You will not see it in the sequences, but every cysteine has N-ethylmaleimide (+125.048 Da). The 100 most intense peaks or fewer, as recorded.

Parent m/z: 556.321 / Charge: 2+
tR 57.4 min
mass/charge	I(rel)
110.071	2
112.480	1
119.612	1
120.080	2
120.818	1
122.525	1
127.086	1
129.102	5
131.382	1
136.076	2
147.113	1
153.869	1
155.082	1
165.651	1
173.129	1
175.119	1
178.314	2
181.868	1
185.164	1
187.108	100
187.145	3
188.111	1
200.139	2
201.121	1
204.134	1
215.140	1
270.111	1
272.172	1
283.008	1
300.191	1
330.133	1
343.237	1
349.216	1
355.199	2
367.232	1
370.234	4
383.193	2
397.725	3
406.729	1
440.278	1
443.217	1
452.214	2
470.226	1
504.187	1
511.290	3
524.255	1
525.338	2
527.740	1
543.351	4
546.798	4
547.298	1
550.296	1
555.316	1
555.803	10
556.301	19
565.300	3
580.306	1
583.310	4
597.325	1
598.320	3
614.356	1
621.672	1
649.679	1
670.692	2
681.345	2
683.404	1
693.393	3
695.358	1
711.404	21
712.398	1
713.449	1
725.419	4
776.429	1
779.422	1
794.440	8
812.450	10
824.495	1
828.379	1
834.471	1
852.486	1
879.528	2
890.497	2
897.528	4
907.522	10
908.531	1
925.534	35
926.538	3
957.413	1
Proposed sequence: TLKPDGISIPA
ID confidence: 0.75
Other possibilities: something else - 0.25
Peak identities: y2 187.108, a2 187.145, y2+i 188.111, b2 215.140, y3 300.191, b3 343.237, internal PDGI 383.193, b8-18^2 397.725, b8^2 406.729, internal PDGIS 470.226, internal PDGISI 583.310, b7 725.419, b8-18 794.440, b8 812.450, b9-18 907.522, b9-18+i 908.531, b9 925.534, b9+i 926.538

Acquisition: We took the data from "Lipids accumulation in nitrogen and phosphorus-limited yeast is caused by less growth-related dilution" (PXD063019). Species in the dataset: Yarrowia lipolytica and Rhodotorula toruloides. Conditions of this sample: strain: IFO0880; material: cells; method: label-free data-dependent acquisition, Orbitrap Fusion Lumos. Proteins were proteolysed with trypsin. Ions fragmented via HCD.